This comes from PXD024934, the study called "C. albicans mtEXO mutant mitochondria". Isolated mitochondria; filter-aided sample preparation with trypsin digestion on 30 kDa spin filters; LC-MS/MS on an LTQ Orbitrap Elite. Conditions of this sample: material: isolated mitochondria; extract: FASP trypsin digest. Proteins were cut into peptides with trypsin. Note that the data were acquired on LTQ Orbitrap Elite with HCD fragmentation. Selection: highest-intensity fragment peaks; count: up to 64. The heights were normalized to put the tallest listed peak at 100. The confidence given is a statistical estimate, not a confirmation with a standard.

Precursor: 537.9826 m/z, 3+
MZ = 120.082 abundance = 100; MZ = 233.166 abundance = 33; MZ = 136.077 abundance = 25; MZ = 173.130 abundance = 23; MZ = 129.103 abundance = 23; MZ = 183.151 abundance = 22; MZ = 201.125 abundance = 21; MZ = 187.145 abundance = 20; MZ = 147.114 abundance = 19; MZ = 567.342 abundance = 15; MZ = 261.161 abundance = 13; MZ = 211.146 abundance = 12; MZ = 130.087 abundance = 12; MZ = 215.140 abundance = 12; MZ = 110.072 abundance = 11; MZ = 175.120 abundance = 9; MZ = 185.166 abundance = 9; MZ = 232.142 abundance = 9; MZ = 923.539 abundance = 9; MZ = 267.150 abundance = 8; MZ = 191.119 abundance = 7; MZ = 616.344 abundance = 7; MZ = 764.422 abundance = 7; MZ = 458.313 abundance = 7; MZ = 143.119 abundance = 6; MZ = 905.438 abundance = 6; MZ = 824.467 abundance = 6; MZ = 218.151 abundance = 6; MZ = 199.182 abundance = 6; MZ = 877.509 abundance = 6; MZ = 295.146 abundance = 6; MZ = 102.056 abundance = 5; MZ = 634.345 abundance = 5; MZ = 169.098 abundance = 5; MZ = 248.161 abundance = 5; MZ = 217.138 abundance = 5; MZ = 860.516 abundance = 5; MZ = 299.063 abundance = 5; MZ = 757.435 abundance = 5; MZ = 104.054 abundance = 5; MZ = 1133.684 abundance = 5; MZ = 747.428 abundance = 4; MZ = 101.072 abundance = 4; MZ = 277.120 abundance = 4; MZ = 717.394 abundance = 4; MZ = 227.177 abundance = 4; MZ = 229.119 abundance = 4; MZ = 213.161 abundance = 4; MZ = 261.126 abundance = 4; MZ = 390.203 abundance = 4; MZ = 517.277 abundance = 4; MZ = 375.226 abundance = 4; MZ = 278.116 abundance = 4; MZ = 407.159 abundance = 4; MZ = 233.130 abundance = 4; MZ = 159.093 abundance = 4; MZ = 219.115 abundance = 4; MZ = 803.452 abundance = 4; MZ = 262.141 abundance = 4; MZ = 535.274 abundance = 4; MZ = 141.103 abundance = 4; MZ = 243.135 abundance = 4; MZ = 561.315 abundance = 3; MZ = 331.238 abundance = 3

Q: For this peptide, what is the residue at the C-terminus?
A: Residue: lysine (K).

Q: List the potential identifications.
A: LFFAPIVNHIELAK, probability 0.99

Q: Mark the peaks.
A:
ion	m/z
y1	147.11
y2	218.15
y3	331.24
y7	824.47
y8	923.54
y10	1133.68
y10^2	567.34
b2	261.16
y1-18	129.10
y1-17	130.09
y2-17	201.13
a2	233.17
int AP-28	141.10
int AP	169.10
int PI-28	183.15
int IV-28	185.17
int FA-28	191.12
int PI	211.15
int IV	213.16
int IE-28	215.14
int FA	219.12
int IE	243.14
int FF-28	267.15
int FF	295.15
int PIVNH	561.32
immonium E	102.06
immonium H	110.07
immonium F	120.08